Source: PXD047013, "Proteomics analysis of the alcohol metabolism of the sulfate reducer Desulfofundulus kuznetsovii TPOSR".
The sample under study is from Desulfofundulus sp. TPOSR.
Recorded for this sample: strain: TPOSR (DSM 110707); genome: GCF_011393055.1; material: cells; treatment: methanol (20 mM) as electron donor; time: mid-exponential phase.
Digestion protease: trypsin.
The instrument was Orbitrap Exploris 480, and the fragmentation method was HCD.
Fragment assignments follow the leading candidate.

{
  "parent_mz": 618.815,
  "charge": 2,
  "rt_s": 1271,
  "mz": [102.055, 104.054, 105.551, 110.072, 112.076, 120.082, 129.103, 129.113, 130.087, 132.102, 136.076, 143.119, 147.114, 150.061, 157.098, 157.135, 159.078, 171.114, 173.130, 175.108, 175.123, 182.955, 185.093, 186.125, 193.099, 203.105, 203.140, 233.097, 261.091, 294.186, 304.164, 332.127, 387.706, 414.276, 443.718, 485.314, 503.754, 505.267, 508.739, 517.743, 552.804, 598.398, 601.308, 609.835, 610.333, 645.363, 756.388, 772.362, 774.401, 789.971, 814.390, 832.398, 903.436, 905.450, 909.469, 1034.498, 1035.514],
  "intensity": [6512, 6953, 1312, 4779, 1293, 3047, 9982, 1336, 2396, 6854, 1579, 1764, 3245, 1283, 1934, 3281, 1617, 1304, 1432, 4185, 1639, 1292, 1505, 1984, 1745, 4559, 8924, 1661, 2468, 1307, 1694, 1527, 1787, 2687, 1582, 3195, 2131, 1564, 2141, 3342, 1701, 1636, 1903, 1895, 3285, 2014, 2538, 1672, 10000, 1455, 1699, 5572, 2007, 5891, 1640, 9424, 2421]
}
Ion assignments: 102.06 (imm(E)), 104.05 (imm(M)), 129.10 (internal GV-CO), 132.10 (y1), 157.10 (internal GV), 159.08 (internal TG), 175.11 (a2), 185.09 (b2-H2O), 186.13 (internal GK), 203.11 (b2), 203.14 (y2), 233.10 (internal EM-CO), 261.09 (internal EM), 332.13 (internal MEA), 387.71 (b8 2+), 508.74 (b10-H2O 2+), 517.74 (b10 2+), 645.36 (b7), 756.39 (b8-H2O), 774.40 (b8), 905.45 (b9), 1034.50 (b10)
Top hit: TTGKTGVEMEAL [0.99]
Modified residues: none
Monoisotopic mass: 1235.6068 Da
Measured neutral mass: 1235.615 Da
Cleavage: one end was not made by the enzyme
Order not shown by the fragments: G3-V7